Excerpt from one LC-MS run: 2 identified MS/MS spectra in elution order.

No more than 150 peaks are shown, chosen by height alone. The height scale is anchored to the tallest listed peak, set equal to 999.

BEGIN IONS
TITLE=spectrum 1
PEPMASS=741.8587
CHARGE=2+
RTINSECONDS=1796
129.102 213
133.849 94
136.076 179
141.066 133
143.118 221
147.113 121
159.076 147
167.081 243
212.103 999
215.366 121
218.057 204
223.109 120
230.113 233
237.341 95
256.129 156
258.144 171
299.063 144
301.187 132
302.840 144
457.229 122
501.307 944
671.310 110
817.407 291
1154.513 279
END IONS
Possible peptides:
  ASAVSSYSGGDPSAVK, good
Interpreted peaks: 129.102 is y1-H2O | 136.076 is immonium Y | 141.066 is b2-H2O | 147.113 is y1 | 159.076 is b2 | 212.103 is b3-H2O | 230.113 is b3 | 256.129 is internal PSA | 258.144 is internal SAV | 501.307 is y5 | 817.407 is y9

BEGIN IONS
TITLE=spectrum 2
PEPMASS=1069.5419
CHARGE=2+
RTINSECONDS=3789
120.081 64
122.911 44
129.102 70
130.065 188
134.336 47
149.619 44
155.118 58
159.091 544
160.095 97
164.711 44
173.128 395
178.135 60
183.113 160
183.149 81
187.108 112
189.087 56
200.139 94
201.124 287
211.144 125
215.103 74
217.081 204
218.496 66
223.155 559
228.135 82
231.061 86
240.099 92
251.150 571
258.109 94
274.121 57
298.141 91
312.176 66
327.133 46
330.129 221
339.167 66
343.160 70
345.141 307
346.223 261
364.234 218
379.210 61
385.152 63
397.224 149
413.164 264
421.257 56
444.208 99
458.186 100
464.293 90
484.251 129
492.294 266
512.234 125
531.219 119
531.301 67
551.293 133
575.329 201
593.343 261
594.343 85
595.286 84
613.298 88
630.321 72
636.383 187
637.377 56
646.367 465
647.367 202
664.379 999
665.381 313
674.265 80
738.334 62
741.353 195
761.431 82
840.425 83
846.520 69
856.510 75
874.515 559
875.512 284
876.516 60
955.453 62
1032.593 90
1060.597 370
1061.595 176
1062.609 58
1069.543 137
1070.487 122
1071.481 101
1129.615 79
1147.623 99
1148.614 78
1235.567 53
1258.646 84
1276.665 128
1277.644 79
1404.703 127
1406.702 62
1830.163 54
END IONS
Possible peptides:
  HIIGATAPLWSEQVDDVTVS, firm
Interpreted peaks: 159.091 is immonium W | 160.095 is immonium W iso1 | 173.128 is internal VT-CO | 183.113 is internal VT-H2O | 183.149 is internal PL-CO | 187.108 is y2-H2O | 189.087 is internal SE-CO | 200.139 is internal QV-CO | 201.124 is internal VT | 211.144 is internal PL | 215.103 is internal VD | 217.081 is internal SE | 223.155 is a2 | 228.135 is internal QV | 231.061 is internal DD | 240.099 is internal EQ-H2O | 251.150 is b2 | 258.109 is internal EQ | 274.121 is internal WS | 327.133 is internal SEQ-H2O | 330.129 is internal VDD | 343.160 is internal QVD | 345.141 is internal SEQ | 346.223 is b3-H2O | 364.234 is b3 | 397.224 is internal PLW | 421.257 is b4 | 444.208 is internal SEQV | 458.186 is internal QVDD | 492.294 is b5 | 531.219 is internal WSEQ | 575.329 is b6-H2O | 593.343 is b6 | 594.343 is b6 iso1 | 613.298 is internal PLWSE | 636.383 is a7 | 646.367 is b7-H2O | 647.367 is b7-H2O iso1 | 664.379 is b7 | 665.381 is b7 iso1 | 741.353 is internal PLWSEQ | 761.431 is b8 | 846.520 is a9 | 856.510 is b9-H2O | 874.515 is b9 | 875.512 is b9 iso1 | 876.516 is b9 iso2 | 1032.593 is a10 | 1060.597 is b10 | 1061.595 is b10 iso1 | 1069.543 is p^2 | 1129.615 is b11-H2O | 1147.623 is b11 | 1258.646 is b12-H2O | 1276.665 is b12

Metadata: Recorded for this sample: material: conidial surface peptides (trypsin shaving); medium: potato dextrose agar. The proteins underwent trypsin digestion. Tandem mass spectra were obtained on Q Exactive HF.